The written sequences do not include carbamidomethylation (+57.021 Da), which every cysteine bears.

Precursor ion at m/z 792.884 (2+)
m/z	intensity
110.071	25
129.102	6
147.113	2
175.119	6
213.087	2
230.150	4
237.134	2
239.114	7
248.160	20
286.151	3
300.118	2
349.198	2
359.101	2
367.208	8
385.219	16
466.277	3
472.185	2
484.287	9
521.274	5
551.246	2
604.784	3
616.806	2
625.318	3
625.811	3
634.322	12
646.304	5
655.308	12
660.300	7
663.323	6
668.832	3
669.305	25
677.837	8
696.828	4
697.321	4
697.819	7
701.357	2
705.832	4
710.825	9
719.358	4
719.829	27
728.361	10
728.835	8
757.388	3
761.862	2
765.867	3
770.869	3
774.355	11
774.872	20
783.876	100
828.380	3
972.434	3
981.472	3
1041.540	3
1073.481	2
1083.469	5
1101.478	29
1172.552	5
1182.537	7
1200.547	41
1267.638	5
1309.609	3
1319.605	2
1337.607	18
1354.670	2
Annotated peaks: 147.113 [y(1) +K], 248.160 [y(2) +T], 385.219 [y(3) +H], 484.287 [y(4) +V], 757.388 [y(7) +GSE], 1041.540 [y(9) +QR], 521.274 [y(9)^2], 1267.638 [y(11) +PE], 634.322 [y(11)^2], 1354.670 [y(12) +S], 677.837 [y(12)^2], 728.361 [y(13)^2 +T], 828.380 [b(7)], 972.434 [b(9) +GS], 1101.478 [b(10) +E], 551.246 [b(10)^2], 1200.547 [b(11) +V], 1337.607 [b(12) +H], 669.305 [b(12)^2], 719.829 [b(13)^2 +T], 129.102 [y(1)-H2O], 230.150 [y(2)-H2O], 367.208 [y(3)-H2O], 466.277 [y(4)-H2O], 625.318 [y(11)-H2O^2], 625.811 [y(11)-NH3^2], 668.832 [y(12)-H2O^2], 719.358 [y(13)-H2O^2], 213.087 [b(2)-H2O], 300.118 [b(3)-H2O], 1083.469 [b(10)-H2O], 1182.537 [b(11)-H2O], 1319.605 [b(12)-H2O], 660.300 [b(12)-H2O^2], 710.825 [b(13)-H2O^2], 1073.481 [a(10)], 1172.552 [a(11)], 1309.609 [a(12)], 783.876 [parent-H2O^2], 237.134 [VH internal], 239.114 [HT internal], 110.071 [H immonium]
Plausible peptides:
* ETSPEQRGSEVHTK | 99%
Mods: none | Share of listed intensity explained: 80% | Cleavages seen: 10 of 13 | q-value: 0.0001 | Source protein: Desmin (DES, P17661) | Stretches of unproven order: P4-E5, Q6-R7, G8-S9

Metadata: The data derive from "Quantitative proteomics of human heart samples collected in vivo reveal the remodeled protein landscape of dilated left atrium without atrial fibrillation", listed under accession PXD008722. The origin of the sample is Homo sapiens. Recorded for this sample: material: right atrium biopsy; clinical group: mitral valve regurgitation; fraction: 2. The proteins were cleaved with trypsin. Spectra were acquired by HCD fragmentation; the instrument was Q Exactive.